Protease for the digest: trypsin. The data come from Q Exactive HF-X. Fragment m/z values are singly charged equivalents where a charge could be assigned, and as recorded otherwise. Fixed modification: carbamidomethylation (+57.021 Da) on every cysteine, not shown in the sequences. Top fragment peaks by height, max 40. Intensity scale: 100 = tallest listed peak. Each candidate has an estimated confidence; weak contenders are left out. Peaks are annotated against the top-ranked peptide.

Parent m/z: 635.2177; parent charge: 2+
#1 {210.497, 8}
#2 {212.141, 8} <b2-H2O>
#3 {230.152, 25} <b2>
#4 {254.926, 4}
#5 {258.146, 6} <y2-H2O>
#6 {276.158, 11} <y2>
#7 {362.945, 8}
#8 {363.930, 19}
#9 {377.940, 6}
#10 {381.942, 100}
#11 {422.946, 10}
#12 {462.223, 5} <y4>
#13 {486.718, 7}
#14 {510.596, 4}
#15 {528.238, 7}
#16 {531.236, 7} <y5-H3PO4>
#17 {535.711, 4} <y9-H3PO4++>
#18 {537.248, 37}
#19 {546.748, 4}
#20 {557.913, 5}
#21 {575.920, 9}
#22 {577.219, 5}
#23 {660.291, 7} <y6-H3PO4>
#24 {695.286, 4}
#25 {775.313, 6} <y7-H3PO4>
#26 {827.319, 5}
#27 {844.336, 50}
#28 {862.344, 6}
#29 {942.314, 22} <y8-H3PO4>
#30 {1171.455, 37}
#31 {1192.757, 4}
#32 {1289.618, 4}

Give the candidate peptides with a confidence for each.
1) TKS(ph)DES(ph)GEEK - 90%
2) T(ph)KSDES(ph)GEEK - 5%
The peaks do not settle the modification site.